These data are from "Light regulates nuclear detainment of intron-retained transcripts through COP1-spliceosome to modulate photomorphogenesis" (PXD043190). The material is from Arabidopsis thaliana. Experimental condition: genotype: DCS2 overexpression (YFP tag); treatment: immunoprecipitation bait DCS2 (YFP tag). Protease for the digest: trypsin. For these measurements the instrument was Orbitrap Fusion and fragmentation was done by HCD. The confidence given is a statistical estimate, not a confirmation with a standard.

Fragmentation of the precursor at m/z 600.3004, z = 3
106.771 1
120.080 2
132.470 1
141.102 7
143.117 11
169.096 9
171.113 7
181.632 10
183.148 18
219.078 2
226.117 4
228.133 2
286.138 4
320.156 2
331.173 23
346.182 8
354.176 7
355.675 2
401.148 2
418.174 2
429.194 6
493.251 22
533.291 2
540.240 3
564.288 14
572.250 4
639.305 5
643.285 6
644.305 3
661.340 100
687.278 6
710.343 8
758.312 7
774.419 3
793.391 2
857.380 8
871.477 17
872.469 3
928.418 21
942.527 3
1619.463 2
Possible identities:
1. AVDPQQAM[+15.9949]APIPAFGGGR (confident)
Explained intensity: 79%; Bonds covered: 11 of 17; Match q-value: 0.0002; Protein's organism: Arabidopsis thaliana; Observed mass: 1797.879 Da; Stretches of unproven order: A1-V2, P4-Q6, G15-R18
Peaks accounted for: imm. F = 120.080, AP-CO internal = 141.102, a2 = 143.117, AP internal = 169.096, b2 = 171.113, AM[+15.9949] internal = 219.078, PQ internal = 226.117, b3 = 286.138, y7++ = 331.173, y4 = 346.182, PQQ internal = 354.176, QAM[+15.9949]A internal = 418.174, y5 = 493.251, y6 = 564.288, PQQAM[+15.9949] internal = 572.250, b6 = 639.305, PQQAM[+15.9949]A internal = 643.285, y7 = 661.340, b7 = 710.343, y8 = 774.419, b8 = 857.380, y9 = 871.477, b9 = 928.418